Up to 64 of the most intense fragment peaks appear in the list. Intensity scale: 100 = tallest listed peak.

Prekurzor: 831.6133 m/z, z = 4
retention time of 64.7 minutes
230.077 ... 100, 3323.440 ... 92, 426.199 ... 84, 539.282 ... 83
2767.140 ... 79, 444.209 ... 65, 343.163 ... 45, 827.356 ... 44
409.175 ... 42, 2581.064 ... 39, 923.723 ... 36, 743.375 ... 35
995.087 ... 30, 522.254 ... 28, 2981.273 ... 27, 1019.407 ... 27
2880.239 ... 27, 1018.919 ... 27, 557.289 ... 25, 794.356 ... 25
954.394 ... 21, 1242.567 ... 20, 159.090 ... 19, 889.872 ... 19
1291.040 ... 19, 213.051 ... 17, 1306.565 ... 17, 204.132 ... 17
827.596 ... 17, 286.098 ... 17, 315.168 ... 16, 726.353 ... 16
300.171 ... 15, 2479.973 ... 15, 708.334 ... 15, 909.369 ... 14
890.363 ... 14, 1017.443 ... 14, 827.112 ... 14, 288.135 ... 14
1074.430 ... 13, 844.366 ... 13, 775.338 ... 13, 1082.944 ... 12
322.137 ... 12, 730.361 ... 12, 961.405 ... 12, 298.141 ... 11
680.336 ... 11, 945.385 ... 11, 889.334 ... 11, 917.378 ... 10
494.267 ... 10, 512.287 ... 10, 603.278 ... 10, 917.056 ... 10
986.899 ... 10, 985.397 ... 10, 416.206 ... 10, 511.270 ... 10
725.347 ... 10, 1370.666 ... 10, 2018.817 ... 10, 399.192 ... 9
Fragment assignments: 204.132 = y2 | 794.356 = y7 | 909.369 = y8 | 1306.565 = y12 | 775.338 = y14²⁺ | 889.872 = y17²⁺ | 954.394 = y18²⁺ | 1018.919 = y19²⁺ | 1082.944 = y20²⁺ | 2479.973 = y23 | 827.356 = y23³⁺ | 2581.064 = y24 | 1291.040 = y24²⁺ | 2767.140 = y25 | 2880.239 = y26 | 2981.273 = y27 | 230.077 = b2 | 343.163 = b3 | 444.209 = b4 | 557.289 = b5 | 743.375 = b6 | 945.385 = y18-H2O²⁺ | 2018.817 = y19-H2O | 1074.430 = y20-NH3²⁺ | 213.051 = b2-NH3 | 426.199 = b4-H2O | 539.282 = b5-H2O | 726.353 = b6-NH3 | 315.168 = a3 | 827.112 = parent-H2O⁴⁺ | 3323.440 = parent | 288.135 = int WT | 300.171 = int LW | 159.090 = imm W
Proposed sequence: DNLTLWTSDLQEEGGDDQPKGDDM[+15.9949]RGDDGK [high]
PTMs: oxidation on M24
Elemental formula: C134H207N39O58S
Precursor mass error: +2.2 ppm
Matched intensity: 70%
Cleavages seen: 15 of 29
Precursor neutral mass: 3322.424 Da
Order not fixed by the main ion series: D1-N2, S8-L10, G14-D16, D17-Q18, P19-D22, M24-D28, G29-K30

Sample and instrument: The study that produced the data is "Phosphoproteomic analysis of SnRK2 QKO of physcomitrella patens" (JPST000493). Sample details: organism: Physcomitrella patens. Proteins were subjected to digestion with trypsin. Measured on TripleTOF 5600.